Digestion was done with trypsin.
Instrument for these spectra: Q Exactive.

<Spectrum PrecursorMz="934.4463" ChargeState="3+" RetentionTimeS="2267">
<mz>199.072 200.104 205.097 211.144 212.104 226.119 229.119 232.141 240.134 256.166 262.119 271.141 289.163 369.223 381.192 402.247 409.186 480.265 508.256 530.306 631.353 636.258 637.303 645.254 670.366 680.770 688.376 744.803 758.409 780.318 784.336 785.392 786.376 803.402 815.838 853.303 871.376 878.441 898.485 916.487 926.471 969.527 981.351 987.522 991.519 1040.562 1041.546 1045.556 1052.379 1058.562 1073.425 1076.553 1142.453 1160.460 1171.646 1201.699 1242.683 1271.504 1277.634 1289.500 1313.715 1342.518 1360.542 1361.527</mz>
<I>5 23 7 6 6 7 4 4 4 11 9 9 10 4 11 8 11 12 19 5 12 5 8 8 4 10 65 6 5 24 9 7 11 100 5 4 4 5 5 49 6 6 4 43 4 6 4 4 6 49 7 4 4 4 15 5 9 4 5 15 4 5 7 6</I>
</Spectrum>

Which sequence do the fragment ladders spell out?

The neutral mass of the precursor (m/z 934.4463, 3+) is 2800.317 Da.

y series from the C-terminal end, starting value H2O + H+ (19.018):
y2 232.141: +213.123 = a gap that fits G + R, or N + V (order open)
y3 289.163: +57.022 = G
y4 402.247: +113.084 = L/I
y5 530.306: +128.059 = Q
y6 631.353: +101.047 = T
y7 688.376: +57.023 = G
y8 803.402: +115.026 = possibly D
y9 916.487: +113.085 = L/I
y10 987.522: +71.035 = A
y11 1058.562: +71.040 = A
y12 1171.646: +113.084 = L/I
y13 1242.683: +71.037 = A
y14 1313.715: +71.032 = A
Gap from the last y ion to MH+: 1487.61 = an unassigned stretch

From the N-terminus, the b series, with one proton (1.007) as its origin:
b2 205.097: +204.090 = a gap that fits F + G (order open)
b3 262.119: +57.022 = G
b4 409.186: +147.067 = F
b5 508.256: +99.070 = V
b6 637.303: +129.047 = E
b7 784.336: +147.033 = M(+15.99)
b8 871.376: +87.040 = S
b10 1073.425: +202.049 = a gap that fits D + S (order open)
b11 1160.460: +87.035 = S
b12 1289.500: +129.040 = E
b13 1360.542: +71.042 = A

b 1360.542 plus y 1313.715 differs from the neutral mass plus two protons by 128.07 = Q

Reading, N- to C-terminus: <gap 204.090>GFVEM(+15.99)S<gap 202.049>SEAQAALAAL<gap 115.026>GTQLG<gap 213.123> (unresolved stretches are given as masses). Each L may be isoleucine.

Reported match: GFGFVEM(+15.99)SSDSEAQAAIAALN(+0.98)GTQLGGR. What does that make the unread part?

204.090: GF, 204.090 by calculation
202.049: SD, 202.059 by calculation
115.026: N(+0.98), 115.027 by calculation
213.123: GR, 213.123 by calculation
The peptide's calculated mass is 2800.297 Da.

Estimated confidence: 0.99
Assignments: 200.104 [int. AQ] | 205.097 [b2] | 229.119 [int. VE] | 232.141 [y2] | 256.166 [int. AAI] | 262.119 [b3] | 271.141 [int. AQA] | 289.163 [y3] | 381.192 [a4] | 402.247 [y4] | 409.186 [b4] | 480.265 [a5] | 508.256 [b5] | 530.306 [y5] | 631.353 [y6] | 637.303 [b6] | 670.366 [y7-H2O] | 688.376 [y7] | 784.336 [b7] | 785.392 [y8-H2O] | 786.376 [y8-NH3] | 803.402 [y8] | 871.376 [b8] | 916.487 [y9] | 987.522 [y10] | 1058.562 [y11] | 1073.425 [b10] | 1142.453 [b11-H2O] | 1160.460 [b11] | 1171.646 [y12] | 1242.683 [y13] | 1289.500 [b12] | 1313.715 [y14] | 1342.518 [b13-H2O] | 1360.542 [b13]